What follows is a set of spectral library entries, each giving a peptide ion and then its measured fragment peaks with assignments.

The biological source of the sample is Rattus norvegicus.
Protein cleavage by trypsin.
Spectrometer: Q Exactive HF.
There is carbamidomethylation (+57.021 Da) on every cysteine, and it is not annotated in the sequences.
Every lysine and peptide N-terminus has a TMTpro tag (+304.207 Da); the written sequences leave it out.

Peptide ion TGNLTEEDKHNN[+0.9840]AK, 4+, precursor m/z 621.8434
1) 522.357=100 "y2"
2) 1596.872=78 "b9"
3) 1863.144=72
4) 2326.219=71
5) 2483.349=59
6) 577.326=58 "b3"
7) 2323.211=57
8) 110.071=55 "Imm-H"
9) 1705.021=47
10) 637.384=44 "y3"
11) 1963.001=41 "b12"
12) 751.428=38 "y4"
13) 1702.008=34
14) 690.411=34 "b4"
15) 451.320=31 "y1"
16) 2308.197=29
17) 2170.106=29
18) 1164.571=28 "b8"
19) 2162.081=25
20) 305.214=25 "tag ion"
21) 888.485=25 "y5"
22) 1847.970=24 "b11"
23) 388.288=24
24) 791.458=22 "b5"
25) 2152.078=21
26) 2466.325=19
27) 323.225=19
28) 1084.634=19
29) 1865.985=19
30) 1805.871=18
31) 230.170=17
32) 1320.787=17 "y6"
33) 2306.192=16
34) 1794.947=16 "y10"
35) 2145.057=14
36) 920.500=14 "b6"
37) 1568.880=13 "a9"
38) 1082.621=13
39) 1049.541=13 "b7"
40) 1705.936=12 "a10"
41) 1693.904=12 "y9"
42) 2292.188=11
43) 1686.829=11
44) 1733.931=11 "b10"
45) 233.180=11
46) 548.333=10 "int. DK"
47) 1224.744=10
48) 1564.858=10 "y8"
49) 1690.841=9
50) 1574.802=9
51) 1435.818=9 "y7"
52) 1801.859=8
53) 406.262=8 "b1"
54) 387.227=8
55) 1944.983=8 "b12-H2O"
56) 1708.863=8
57) 662.416=7 "a4"
58) 591.378=7
59) 463.283=7 "b2"
60) 1181.598=7
61) 1163.660=7
62) 1083.534=7
63) 1067.625=6
64) 1542.875=6
Confidence in the match: confident

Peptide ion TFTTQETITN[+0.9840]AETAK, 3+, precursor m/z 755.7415
1) 451.320=100 "y1"
2) 1095.564=93 "b7-H2O"
3) 1012.527=79 "b6"
4) 623.405=76 "y3"
5) 522.357=75 "y2"
6) 1113.574=73 "b7"
7) 654.379=69 "b3"
8) 883.484=63 "b5"
9) 737.415=50 "b4-H2O"
10) 752.447=48 "y4"
11) 1039.558=38 "y7"
12) 719.404=28
13) 553.330=27 "b2"
14) 1353.785=26
15) 938.511=26 "y6"
16) 666.411=24
17) 823.484=23 "y5"
18) 865.473=22 "b5-H2O"
19) 1208.646=21 "b8-H2O"
20) 323.225=21
21) 1203.483=20
22) 1349.767=17
23) 636.368=17 "b3-H2O"
24) 305.214=16 "tag ion"
25) 110.071=15
26) 406.261=15 "b1"
27) 1327.707=15 "b9"
28) 1021.548=14 "y7-H2O"
29) 734.437=14 "y4-H2O"
30) 230.170=13
31) 213.087=12
32) 633.392=12
33) 258.109=12 "int. QE"
34) 538.352=12
35) 1226.659=12 "b8"
36) 341.145=12
37) 217.082=12 "int. TN[+0.9840]"
38) 233.180=11
39) 779.495=11
40) 230.113=11 "int. TQ"
41) 167.081=10
42) 747.435=10
43) 187.144=10 "int. TI-CO"
44) 215.139=9 "int. TI"
45) 804.490=9
46) 1078.541=9
47) 1139.483=9
48) 1069.548=9
49) 185.092=8
50) 288.119=8 "int. TN[+0.9840]A"
51) 388.289=8
52) 772.453=8
53) 1465.877=8
54) 1180.652=8
55) 847.463=8
56) 984.532=7 "a6"
57) 994.516=7 "b6-H2O"
58) 920.501=7 "y6-H2O"
59) 646.408=7
60) 120.081=7 "Imm-F"
61) 609.389=7
62) 1085.580=7 "a7"
63) 195.076=6
64) 805.475=6 "y5-H2O"
Confidence in the match: confident